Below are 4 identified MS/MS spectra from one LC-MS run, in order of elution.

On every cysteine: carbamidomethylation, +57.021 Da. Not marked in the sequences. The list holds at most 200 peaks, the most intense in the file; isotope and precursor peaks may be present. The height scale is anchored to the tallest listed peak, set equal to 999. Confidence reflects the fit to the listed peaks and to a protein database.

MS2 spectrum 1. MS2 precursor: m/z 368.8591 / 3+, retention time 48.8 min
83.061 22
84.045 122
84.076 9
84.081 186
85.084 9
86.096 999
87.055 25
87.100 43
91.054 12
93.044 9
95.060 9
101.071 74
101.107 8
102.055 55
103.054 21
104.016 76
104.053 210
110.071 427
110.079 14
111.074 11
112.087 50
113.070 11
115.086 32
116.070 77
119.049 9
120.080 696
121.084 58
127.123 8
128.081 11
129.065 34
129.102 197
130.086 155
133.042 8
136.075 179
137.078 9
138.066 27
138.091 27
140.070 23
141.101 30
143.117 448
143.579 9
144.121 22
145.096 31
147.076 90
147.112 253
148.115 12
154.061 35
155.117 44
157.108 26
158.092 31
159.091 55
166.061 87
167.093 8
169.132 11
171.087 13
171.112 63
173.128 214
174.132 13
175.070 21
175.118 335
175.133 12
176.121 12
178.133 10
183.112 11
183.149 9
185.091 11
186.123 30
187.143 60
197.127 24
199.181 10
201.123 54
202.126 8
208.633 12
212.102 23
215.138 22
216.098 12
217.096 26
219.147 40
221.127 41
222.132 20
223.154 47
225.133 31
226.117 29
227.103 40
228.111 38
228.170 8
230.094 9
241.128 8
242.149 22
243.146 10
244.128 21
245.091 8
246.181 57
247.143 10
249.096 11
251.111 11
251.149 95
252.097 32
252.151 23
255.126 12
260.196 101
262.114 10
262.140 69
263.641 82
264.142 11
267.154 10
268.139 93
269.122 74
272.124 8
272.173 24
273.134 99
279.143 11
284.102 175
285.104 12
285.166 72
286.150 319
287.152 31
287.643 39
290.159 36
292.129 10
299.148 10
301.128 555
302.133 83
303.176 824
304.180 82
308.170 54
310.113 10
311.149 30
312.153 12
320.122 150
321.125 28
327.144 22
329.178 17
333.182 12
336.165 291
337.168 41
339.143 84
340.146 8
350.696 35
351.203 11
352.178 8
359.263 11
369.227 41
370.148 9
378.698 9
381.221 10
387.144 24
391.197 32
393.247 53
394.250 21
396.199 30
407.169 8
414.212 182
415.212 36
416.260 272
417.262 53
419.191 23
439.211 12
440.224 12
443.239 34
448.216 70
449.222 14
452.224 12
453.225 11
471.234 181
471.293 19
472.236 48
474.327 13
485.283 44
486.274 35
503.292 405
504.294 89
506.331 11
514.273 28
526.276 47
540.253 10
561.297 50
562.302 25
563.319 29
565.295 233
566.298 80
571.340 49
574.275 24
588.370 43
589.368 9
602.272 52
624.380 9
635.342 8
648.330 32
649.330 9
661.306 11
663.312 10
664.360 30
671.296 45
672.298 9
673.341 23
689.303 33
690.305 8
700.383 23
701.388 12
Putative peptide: YHLGMSIQR - high
Ion assignments: 86.096 -> L/I immonium | 303.176 -> y2+ | 301.128 -> b2+ | 143.117 -> LG-CO internal | 110.071 -> H immonium | 503.292 -> y4+ | 175.118 -> y1+ | 286.150 -> y2-NH3+ | 416.260 -> y3+ | 173.128 -> SI-CO internal | 104.053 -> M immonium | 414.212 -> b3+ | 471.234 -> b4+ | 136.075 -> Y immonium | 84.045 -> Q-NH3 immonium | 273.134 -> a2+ | 251.149 -> HL internal | 504.294 -> y4+ iso1 | 302.133 -> b2+ iso1 | 304.180 -> y2+ iso1 | 101.071 -> Q immonium | 285.166 -> y2-H2O+ | 171.112 -> LG internal | 308.170 -> HLG internal | 201.123 -> SI internal | 417.262 -> y3+ iso1 | 602.272 -> b5+ | 112.087 -> R-NH3 immonium | 472.236 -> b4+ iso1 | 223.154 -> HL-CO internal | 671.296 -> b6-H2O+ | 485.283 -> y4-H2O+ | 87.100 -> L/I immonium iso1 | 415.212 -> b3+ iso1 | 443.239 -> a4+ | 689.303 -> b6+ | 158.092 -> y1-NH3+ | 287.152 -> y2-NH3+ iso1 | 396.199 -> b3-H2O+ | 157.108 -> y1-H2O+ | 574.275 -> a5+ | 673.341 -> y6-H2O+ | 252.151 -> HL internal iso1 | 144.121 -> LG-CO internal iso1 | 242.149 -> IQ internal | 329.178 -> SIQ internal | 174.132 -> SI-CO internal iso1 | 439.211 -> HLGM internal | 176.121 -> y1+ iso1 | 208.633 -> y3++ | 661.306 -> a6+ | 111.074 -> H immonium iso1 | 183.112 -> SI-H2O internal | 243.146 -> y4-H2O++ | 137.078 -> Y immonium iso1 | 143.579 -> y2-NH3++ | 672.298 -> b6-H2O+ iso1 | 690.305 -> b6+ iso1 | 202.126 -> SI internal iso1

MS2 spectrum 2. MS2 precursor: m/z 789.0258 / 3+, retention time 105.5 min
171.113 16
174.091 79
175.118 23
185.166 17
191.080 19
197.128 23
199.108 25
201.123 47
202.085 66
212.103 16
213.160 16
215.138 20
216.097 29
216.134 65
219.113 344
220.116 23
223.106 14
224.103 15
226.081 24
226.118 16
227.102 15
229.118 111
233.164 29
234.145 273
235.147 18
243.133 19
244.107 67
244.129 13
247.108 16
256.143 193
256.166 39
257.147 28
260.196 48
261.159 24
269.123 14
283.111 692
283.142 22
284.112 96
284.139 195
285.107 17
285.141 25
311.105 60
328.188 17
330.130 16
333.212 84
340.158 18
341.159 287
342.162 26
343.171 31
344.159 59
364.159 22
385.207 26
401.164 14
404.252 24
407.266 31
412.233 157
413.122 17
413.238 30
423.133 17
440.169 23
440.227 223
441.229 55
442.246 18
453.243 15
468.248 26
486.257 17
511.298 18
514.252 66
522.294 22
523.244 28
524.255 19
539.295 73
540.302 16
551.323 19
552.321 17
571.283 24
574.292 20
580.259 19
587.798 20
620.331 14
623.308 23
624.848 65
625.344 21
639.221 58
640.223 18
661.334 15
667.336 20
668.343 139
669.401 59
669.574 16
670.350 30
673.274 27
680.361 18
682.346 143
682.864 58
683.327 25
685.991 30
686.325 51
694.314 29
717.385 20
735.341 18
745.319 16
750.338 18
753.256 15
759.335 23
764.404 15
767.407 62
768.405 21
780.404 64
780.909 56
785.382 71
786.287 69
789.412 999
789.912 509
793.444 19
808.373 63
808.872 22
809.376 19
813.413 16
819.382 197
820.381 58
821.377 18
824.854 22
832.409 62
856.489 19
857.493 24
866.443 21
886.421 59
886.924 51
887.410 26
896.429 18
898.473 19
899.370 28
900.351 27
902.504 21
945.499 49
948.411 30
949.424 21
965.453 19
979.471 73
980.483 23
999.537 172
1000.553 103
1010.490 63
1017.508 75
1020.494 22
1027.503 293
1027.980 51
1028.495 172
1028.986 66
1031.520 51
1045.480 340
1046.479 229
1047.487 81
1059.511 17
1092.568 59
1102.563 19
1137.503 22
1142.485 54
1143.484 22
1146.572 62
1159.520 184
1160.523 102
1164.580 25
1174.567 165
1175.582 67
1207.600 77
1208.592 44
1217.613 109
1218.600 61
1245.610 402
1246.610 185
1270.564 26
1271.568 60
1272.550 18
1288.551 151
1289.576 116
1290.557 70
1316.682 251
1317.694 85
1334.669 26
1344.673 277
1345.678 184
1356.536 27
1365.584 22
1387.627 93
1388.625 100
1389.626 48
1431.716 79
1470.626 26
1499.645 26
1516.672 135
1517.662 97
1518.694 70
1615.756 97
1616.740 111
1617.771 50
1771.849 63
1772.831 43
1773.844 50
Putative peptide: M[Oxidation]YPWGVVEVENPEHCDFIK - high
Ion assignments: 283.111 -> a2+ | 1045.480 -> y8+ | 341.159 -> PWG internal | 1046.479 -> y8+ iso1 | 440.227 -> PWGV internal | 819.382 -> y6+ | 1159.520 -> y9+ | 1288.551 -> y10+ | 668.343 -> PWGVVE internal | 1516.672 -> y12+ | 1160.523 -> y9+ iso1 | 1388.625 -> y11+ iso1 | 1615.756 -> y13+ | 284.112 -> a2+ iso1 | 1387.627 -> y11+ | 1047.487 -> y8+ iso2 | 539.295 -> PWGVV internal | 979.471 -> y16++ | 786.287 -> PEHCDF internal | 808.373 -> y13++ | 1771.849 -> y15+ | 311.105 -> b2+ | 344.159 -> b3-CH4SO+ | 886.421 -> y15++ | 639.221 -> PEHCD internal | 820.381 -> y6+ iso1 | 441.229 -> PWGV internal iso1 | 1142.485 -> y9-NH3+ | 1027.980 -> y17++ | 686.325 -> b6-CH4SO+ | 886.924 -> y15++ iso1 | 260.196 -> y2+ | 1389.626 -> y11+ iso2 | 256.166 -> GVV internal | 407.266 -> y3+ | 948.411 -> y7+ | 694.314 -> y11++ | 523.244 -> y8++ | 342.162 -> PWG internal iso1 | 385.207 -> GVVE internal | 1270.564 -> y10-H2O+ | 1499.645 -> y12-NH3+ | 1143.484 -> y9-NH3+ iso1 | 808.872 -> y13++ iso1 | 364.159 -> PEH internal | 522.294 -> y4+ | 580.259 -> y9++ | 809.376 -> y13++ iso2 | 750.338 -> b6+ | 442.246 -> WGVV internal | 640.223 -> PEHCD internal iso1 | 423.133 -> CDF internal | 328.188 -> VVE internal | 1059.511 -> b9-H2O+ | 413.122 -> HCD internal | 247.108 -> b2-CH4SO+ | 540.302 -> PWGVV internal iso1

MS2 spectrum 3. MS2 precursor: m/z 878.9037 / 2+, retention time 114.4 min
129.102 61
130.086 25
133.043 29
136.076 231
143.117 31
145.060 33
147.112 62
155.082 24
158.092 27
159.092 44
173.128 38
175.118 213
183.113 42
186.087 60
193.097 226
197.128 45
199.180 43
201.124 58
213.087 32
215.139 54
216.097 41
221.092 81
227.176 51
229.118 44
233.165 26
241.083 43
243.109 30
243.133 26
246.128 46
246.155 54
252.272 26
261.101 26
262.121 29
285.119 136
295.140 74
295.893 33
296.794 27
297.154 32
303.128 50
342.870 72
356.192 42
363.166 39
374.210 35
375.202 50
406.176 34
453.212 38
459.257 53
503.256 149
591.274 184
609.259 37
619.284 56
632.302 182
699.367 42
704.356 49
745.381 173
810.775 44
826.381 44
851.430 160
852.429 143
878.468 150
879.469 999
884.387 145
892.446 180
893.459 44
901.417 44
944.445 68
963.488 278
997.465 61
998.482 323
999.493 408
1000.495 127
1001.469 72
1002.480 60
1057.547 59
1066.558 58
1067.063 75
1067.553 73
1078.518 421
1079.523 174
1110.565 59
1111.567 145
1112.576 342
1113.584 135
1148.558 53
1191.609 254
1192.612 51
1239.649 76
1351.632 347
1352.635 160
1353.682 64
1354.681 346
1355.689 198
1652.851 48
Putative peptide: GYGQCIDAFIEEAQR - high
Ion assignments: 1078.518 -> y9+ | 1351.632 -> y11+ | 963.488 -> y8+ | 1191.609 -> y10+ | 136.076 -> Y immonium | 193.097 -> a2+ | 175.118 -> y1+ | 632.302 -> y5+ | 892.446 -> y7+ | 1079.523 -> y9+ iso1 | 745.381 -> y6+ | 1352.635 -> y11+ iso1 | 503.256 -> y4+ | 221.092 -> b2+ | 1192.612 -> y10+ iso1 | 374.210 -> y3+ | 406.176 -> b4+ | 133.043 -> C(cam) immonium | 158.092 -> y1-NH3+
Probably mixed in: SGASVNQLFFLSEEAR, charge 2, m/z 877.93; its peaks: 145.060 -> b2+ | 216.097 -> b3+ | 246.155 -> y2+ | 303.128 -> b4+ | 375.202 -> y3+ | 591.274 -> y5+ | 704.356 -> y6+ | 851.430 -> y7+ | 1353.682 -> y11+

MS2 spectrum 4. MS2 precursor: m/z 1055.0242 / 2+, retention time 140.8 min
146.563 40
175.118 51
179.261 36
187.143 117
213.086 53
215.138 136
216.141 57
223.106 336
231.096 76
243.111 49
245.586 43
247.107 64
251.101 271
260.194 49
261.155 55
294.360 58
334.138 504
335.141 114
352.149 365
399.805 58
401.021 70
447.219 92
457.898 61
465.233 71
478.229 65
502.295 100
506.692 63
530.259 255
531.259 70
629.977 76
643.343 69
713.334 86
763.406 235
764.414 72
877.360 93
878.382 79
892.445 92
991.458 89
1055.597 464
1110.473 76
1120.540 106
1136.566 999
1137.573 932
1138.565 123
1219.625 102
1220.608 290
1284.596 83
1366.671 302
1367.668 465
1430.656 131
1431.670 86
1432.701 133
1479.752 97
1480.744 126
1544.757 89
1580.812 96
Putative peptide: SYTLTLFM[Oxidation]PFENFNQIK - high
Ion assignments: 1136.566 -> y9+ | 1137.573 -> y9+ iso1 | 334.138 -> b3-H2O+ | 1367.668 -> y11-CH4SO+ iso1 | 352.149 -> b3+ | 223.106 -> a2+ | 1366.671 -> y11-CH4SO+ | 251.101 -> b2+ | 763.406 -> y6+ | 215.138 -> TL internal | 1430.656 -> y11+ | 1480.744 -> y12-CH4SO+ iso1 | 187.143 -> TL-CO internal | 335.141 -> b3-H2O+ iso1 | 502.295 -> y4+ | 1479.752 -> y12-CH4SO+ | 447.219 -> b4-H2O+ | 892.445 -> y7+ | 1431.670 -> y11+ iso1 | 764.414 -> y6+ iso1 | 465.233 -> b4+ | 260.194 -> y2+

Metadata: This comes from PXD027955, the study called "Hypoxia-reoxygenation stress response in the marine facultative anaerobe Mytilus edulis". Species: Mytilus edulis. The digesting enzyme was trypsin. For these measurements the instrument was Q Exactive.